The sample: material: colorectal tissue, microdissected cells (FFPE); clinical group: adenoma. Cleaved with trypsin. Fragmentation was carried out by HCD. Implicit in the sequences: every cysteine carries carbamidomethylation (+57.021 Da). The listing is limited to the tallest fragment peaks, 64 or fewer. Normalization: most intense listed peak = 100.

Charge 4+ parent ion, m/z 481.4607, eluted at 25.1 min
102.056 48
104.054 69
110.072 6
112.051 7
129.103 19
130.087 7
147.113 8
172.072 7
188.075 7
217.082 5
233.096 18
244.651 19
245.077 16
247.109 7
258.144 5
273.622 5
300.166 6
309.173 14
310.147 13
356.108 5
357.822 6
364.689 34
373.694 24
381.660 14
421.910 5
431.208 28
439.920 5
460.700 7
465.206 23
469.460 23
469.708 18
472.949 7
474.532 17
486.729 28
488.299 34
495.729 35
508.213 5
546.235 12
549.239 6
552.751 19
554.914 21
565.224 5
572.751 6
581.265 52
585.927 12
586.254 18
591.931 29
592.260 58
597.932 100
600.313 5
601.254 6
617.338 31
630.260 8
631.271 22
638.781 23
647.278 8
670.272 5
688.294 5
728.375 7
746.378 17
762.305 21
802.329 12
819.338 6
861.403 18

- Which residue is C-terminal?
  K, that is, lysine.

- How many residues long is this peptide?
  It contains 16 residues.

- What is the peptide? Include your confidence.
  MERETN(deam)GNEDEEGRQK, probability 99%

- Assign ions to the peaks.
  102.056 = imm. E | 104.054 = imm. M | 129.103 = y1-H2O | 130.087 = y1-NH3 | 147.113 = y1 | 172.072 = internal-GN | 217.082 = internal-TN(deam) | 233.096 = a2 | 244.651 = y4++ | 245.077 = internal-ED | 258.144 = y2-NH3 | 273.622 = b4++ | 300.166 = y5-H2O++ | 309.173 = y5++ | 364.689 = y6-H2O++ | 373.694 = y6++ | 381.660 = b6++ | 431.208 = y7++ | 486.729 = y8-H2O++ | 488.299 = y4 | 495.729 = y8++ | 546.235 = b4 | 552.751 = y9++ | 554.914 = y14+++ | 572.751 = y10-NH3++ | 581.265 = y10++ | 597.932 = y15+++ | 600.313 = y5-NH3 | 617.338 = y5 | 630.260 = b5-NH3 | 638.781 = y11++ | 647.278 = b5 | 728.375 = y6-H2O | 746.378 = y6 | 762.305 = b6 | 819.338 = b7 | 861.403 = y7

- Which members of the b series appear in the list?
  b4, b5, b6 and b7.

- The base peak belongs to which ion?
  You are looking at y15+++ at m/z 597.932, which corresponds to the last 15 residues (ERETNGNEDEEGRQK), charge 3+.